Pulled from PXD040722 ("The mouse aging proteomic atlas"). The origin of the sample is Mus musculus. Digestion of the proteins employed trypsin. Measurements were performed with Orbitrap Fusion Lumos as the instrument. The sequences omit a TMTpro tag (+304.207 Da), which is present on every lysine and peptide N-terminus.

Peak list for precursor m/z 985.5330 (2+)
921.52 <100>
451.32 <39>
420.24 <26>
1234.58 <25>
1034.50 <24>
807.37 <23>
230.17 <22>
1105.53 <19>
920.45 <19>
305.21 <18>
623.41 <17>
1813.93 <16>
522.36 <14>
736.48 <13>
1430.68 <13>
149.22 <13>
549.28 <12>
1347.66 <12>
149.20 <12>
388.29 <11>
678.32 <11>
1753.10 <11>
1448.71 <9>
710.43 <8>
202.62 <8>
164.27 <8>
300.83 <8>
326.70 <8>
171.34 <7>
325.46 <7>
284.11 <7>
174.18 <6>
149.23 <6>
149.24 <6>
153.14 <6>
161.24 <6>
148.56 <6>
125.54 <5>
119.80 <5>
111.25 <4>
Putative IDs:
* DEEEINAELTAK | almost certain
Modified residues: only the fixed ones; Molecular formula: C72[13C]14H142N16[15N]4O31; Calculated monoisotopic mass: 1969.0501 Da; Bonds covered: 11 of 11; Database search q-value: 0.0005; Cleavage: one end was not made by the enzyme
Ions assigned: 305.21 is cleaved tag, 420.24 is b1, 451.32 is y1, 522.36 is y2, 549.28 is b2, 623.41 is y3, 678.32 is b3, 736.48 is y4, 807.37 is b4, 920.45 is b5, 1034.50 is b6, 1105.53 is b7, 1234.58 is b8, 1347.66 is b9, 1430.68 is b10-H2O, 1448.71 is b10